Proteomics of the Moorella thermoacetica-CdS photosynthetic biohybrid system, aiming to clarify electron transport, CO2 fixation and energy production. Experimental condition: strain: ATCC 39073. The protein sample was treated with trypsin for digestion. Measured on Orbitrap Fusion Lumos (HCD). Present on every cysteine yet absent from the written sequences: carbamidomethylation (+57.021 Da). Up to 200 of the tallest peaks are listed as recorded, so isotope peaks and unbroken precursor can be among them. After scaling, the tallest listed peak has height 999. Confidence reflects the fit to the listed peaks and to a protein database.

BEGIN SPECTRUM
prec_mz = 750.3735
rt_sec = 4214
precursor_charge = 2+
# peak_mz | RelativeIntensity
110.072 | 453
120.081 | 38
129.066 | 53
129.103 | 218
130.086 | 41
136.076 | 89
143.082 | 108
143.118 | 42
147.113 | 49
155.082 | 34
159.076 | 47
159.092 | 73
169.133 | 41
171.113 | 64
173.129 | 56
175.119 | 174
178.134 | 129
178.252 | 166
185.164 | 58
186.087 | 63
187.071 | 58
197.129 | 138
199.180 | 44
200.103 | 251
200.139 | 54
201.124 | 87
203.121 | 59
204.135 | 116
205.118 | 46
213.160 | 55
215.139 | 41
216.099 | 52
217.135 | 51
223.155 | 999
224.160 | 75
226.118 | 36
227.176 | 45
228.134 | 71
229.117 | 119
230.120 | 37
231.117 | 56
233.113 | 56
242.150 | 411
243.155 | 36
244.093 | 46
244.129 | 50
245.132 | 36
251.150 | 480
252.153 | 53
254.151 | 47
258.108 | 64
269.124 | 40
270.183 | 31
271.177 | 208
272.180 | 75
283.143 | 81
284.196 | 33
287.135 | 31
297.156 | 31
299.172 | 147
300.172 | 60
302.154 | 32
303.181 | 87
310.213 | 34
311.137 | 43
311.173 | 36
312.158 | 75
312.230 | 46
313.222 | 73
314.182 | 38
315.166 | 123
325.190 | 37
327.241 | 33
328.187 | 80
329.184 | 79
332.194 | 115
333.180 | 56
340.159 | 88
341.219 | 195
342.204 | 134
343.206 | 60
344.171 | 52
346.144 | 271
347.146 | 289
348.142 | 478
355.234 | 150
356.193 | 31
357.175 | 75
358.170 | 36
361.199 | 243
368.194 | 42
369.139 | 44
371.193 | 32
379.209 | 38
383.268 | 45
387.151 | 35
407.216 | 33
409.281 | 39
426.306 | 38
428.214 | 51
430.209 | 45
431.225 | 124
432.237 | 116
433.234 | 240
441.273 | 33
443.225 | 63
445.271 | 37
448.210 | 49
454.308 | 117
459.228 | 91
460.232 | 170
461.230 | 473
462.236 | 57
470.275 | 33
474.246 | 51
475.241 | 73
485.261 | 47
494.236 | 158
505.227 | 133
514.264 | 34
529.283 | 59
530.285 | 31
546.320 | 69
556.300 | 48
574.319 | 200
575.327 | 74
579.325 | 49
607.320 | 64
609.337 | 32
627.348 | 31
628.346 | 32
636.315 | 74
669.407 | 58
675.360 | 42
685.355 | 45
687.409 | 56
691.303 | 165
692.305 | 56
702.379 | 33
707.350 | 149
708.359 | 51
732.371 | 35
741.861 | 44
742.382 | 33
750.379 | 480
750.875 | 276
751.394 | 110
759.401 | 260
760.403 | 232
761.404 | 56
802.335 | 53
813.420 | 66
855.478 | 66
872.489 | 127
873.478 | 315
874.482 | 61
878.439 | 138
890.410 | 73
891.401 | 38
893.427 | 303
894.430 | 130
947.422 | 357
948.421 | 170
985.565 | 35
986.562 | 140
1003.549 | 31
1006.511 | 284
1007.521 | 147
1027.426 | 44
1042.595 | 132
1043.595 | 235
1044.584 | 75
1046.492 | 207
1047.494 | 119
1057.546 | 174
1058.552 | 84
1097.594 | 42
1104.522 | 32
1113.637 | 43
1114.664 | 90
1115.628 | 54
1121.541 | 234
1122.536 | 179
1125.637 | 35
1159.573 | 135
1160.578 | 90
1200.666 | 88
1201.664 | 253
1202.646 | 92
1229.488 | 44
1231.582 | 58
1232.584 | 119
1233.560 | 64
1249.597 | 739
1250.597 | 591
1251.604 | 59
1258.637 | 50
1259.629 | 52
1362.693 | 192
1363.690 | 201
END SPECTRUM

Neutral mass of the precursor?
Neutral mass = 2 × (m/z − 1.00728) = 1498.732 Da.

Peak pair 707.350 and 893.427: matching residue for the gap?
Gap: 186.077 | Match: tryptophan (W) | Residue mass: 186.079

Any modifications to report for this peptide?
None to report.

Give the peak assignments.
y1 +R (175.119), y2 +W (361.199), y5 +STS (636.315), y6 +A (707.350), y7 +W (893.427), y8 +I (1006.511), y9 +D (1121.541), y10 +Q (1249.597), y11 +I (1362.693), b2 +HI (251.150), b3 +Q (379.209), b4 +D (494.236), b5 +I (607.320), y2-NH3 (344.171), y9-NH3 (1104.522), y10-H2O (1231.582), a2 (223.155), a5 (579.325), precursor-NH3 2+ (741.861), precursor 2+ (750.379), int IQD (357.175), imm H (110.072), imm W (159.092), a2 isotope (224.160), b2 isotope (252.153), y6 isotope (708.359), precursor 2+ isotope (750.875), y7 isotope (894.430), y8 isotope (1007.521), y9 isotope (1122.536), y10 isotope (1250.597), y10 2nd isotope (1251.604), y11 isotope (1363.690)

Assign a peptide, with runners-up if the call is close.
1. HIQDIWASTSWR	confident
Another precursor seems to contribute: AAGVSAGLIGQIEQGK [z=2] - b2 (143.082), y1 (147.113), b3 (200.103), y2 (204.135), b4 (299.172), y3 (332.194), b7 (514.264), y5 (574.319), b8 (627.348), y6 (702.379), y7 (759.401), y8 (872.489), y9 (985.565), y10 (1042.595), y12 (1200.666)